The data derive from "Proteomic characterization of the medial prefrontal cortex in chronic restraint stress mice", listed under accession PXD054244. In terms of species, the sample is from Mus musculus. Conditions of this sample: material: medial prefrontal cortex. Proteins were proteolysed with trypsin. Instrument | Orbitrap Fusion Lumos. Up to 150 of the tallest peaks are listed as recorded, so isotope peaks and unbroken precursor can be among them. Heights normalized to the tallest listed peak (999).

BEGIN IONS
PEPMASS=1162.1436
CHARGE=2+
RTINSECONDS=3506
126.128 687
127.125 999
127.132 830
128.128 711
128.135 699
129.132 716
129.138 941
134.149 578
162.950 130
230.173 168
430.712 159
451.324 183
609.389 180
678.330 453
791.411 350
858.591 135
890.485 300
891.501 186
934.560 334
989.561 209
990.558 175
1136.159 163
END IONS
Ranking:
- (+304.21)-EEDLVVWVDPLDGTK(+304.21), firm
Chemical formula: C93[13C]14H169N19[15N]4O33; Monoisotopic mass: 2322.2604 Da; Mass error: +5.3 ppm; Explained intensity: 90%; Bonds covered: 7 of 14; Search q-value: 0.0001; Taxon: Mus musculus; Neutral mass: 2322.273 Da; Residues whose order the peaks leave open: E1-D3, W7-D9, P10-D12, G13-T14
Marked peaks: {"126.128": "tag reporter", "127.125": "tag reporter", "127.132": "tag reporter", "128.128": "tag reporter", "128.135": "tag reporter", "129.132": "tag reporter", "129.138": "tag reporter", "134.149": "tag reporter", "451.324": "y1", "609.389": "y3", "678.330": "b3", "791.411": "b4", "890.485": "b5", "934.560": "y6", "989.561": "b6", "990.558": "b6 iso1"}